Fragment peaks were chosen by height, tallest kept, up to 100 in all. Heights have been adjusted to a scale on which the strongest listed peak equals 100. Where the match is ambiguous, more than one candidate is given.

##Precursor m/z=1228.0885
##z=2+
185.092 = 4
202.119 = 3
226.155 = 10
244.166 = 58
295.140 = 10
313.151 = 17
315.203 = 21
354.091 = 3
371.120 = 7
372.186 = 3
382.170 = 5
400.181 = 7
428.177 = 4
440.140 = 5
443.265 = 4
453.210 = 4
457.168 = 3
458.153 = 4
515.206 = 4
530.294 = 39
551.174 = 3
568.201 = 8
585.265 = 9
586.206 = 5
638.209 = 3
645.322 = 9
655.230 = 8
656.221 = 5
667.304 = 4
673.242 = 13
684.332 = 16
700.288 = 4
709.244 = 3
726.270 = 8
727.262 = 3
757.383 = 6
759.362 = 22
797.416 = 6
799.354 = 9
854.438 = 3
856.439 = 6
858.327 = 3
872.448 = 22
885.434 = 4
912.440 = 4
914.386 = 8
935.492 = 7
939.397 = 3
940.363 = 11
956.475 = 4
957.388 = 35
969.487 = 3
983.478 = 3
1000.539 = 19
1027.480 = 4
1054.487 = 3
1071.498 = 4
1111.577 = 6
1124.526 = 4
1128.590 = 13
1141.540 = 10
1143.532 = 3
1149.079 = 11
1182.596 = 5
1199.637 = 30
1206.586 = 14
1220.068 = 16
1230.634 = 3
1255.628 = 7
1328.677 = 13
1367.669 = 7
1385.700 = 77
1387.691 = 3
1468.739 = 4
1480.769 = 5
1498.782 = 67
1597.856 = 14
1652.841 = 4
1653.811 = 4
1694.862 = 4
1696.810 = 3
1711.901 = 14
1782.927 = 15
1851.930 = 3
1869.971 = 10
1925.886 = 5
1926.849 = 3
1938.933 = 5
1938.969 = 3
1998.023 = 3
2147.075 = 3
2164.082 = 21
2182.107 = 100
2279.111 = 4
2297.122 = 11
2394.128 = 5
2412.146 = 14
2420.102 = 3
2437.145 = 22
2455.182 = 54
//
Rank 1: (+43.01)-DDPSQSANVLGEAQKLNDSQAPK
Confidence in the match: 90%
Modifications: carbamylation on the N-terminus
Chemical formula: C100H163N31O41
Calculated mass: 2454.1623 Da
Error: +0.1 ppm
Matched intensity: 78%
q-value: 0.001
Organism: Staphylococcus aureus
Explained peaks: int. PS at 185.09, y2-H2O at 226.16, y2 at 244.17, int. PSQ-H2O at 295.14, int. PSQ at 313.15, y3 at 315.20, b3 at 371.12, int. SANV at 372.19, int. PSQS at 400.18, int. DPSQ at 428.18, b4-H2O at 440.14, y4 at 443.27, b4 at 458.15, y5 at 530.29, b5-H2O at 568.20, int. PSQSAN at 585.27, b5 at 586.21, y6 at 645.32, b6-H2O at 655.23, b6-NH3 at 656.22, b6 at 673.24, b7-H2O at 726.27, b7-NH3 at 727.26, y7 at 759.36, y8-H2O at 854.44, y16 2+ at 856.44, b8 at 858.33, y8 at 872.45, y18 2+ at 935.49, b9-NH3 at 940.36, b9 at 957.39, y9 at 1000.54, y10-NH3 at 1111.58, y10 at 1128.59, y22 2+ at 1149.08, y11-NH3 at 1182.60, y11 at 1199.64, y12 at 1328.68, y13 at 1385.70, y14-H2O at 1480.77, y14 at 1498.78, y15 at 1597.86, y16-NH3 at 1694.86, b16 at 1696.81, y16 at 1711.90, y17 at 1782.93, y18-H2O at 1851.93, y18 at 1869.97, b18 at 1925.89, y19 at 1998.02, y21-H2O at 2164.08, y21 at 2182.11, y22-H2O at 2279.11, y22 at 2297.12, precursor at 2455.18

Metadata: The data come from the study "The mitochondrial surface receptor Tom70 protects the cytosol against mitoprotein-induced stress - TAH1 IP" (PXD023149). Sample species: Saccharomyces cerevisiae. Digestion enzyme: trypsin. Spectrometer: Q Exactive HF. Fragment peaks have been charge-reduced to 1+ wherever their charge could be determined.